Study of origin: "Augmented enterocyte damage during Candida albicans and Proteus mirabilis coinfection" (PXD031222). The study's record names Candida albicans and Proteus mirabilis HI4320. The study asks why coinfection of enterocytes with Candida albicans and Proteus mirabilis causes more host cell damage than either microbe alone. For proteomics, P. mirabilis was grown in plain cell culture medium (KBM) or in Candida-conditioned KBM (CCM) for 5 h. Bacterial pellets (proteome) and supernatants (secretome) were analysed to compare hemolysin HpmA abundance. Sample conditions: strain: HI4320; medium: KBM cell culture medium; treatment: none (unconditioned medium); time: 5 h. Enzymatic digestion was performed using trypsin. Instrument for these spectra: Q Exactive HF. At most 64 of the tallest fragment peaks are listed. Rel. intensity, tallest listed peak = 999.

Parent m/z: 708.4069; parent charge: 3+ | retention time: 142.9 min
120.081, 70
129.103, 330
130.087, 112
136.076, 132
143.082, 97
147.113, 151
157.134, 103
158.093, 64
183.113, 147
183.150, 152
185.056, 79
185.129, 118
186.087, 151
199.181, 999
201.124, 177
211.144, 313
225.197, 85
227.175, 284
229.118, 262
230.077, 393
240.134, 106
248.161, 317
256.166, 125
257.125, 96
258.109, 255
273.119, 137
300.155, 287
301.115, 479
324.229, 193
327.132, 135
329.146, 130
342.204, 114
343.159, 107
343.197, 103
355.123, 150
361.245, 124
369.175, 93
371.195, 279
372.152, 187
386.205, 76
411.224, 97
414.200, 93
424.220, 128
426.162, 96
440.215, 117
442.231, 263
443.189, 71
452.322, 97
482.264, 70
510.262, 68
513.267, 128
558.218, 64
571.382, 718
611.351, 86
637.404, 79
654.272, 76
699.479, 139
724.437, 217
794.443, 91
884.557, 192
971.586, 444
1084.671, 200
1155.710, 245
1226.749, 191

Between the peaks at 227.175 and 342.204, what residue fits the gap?
gap=115.029; residue=aspartate (D); residue mass=115.027

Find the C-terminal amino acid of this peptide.
Lysine, written K.

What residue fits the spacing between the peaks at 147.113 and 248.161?
The gap comes to 101.048. The residue that fits is threonine (T), residue mass 101.048.

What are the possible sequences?
1. LLDNAAADLAAISGQKPLITK - high, 99%

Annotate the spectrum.
ion	m/z
a(2)	199.181
y(5)	571.382
int(DNA)	301.115
y(9)	971.586
y(1)-18	129.103
y(2)	248.161
int(ADL)	300.155
b(2)	227.175
int(AADL)	371.195
int(AAD)	258.109
y(11)	1155.710
y(10)	1084.671
int(PLI)	324.229
y(8)	884.557
y(12)	1226.749
int(DNAA)	372.152
y(1)	147.113
y(6)	699.479
int(SGQ)	273.119
int(AAAD)	329.146
int(LAA)	256.166
y(3)	361.245
b(3)	342.204
y(1)-17	130.087
int(LDN)	343.159
int(AAIS)	343.197
int(KPLI)	452.322
int(NAA)	257.125
int(LDNA)	414.200
int(ISGQ)	386.205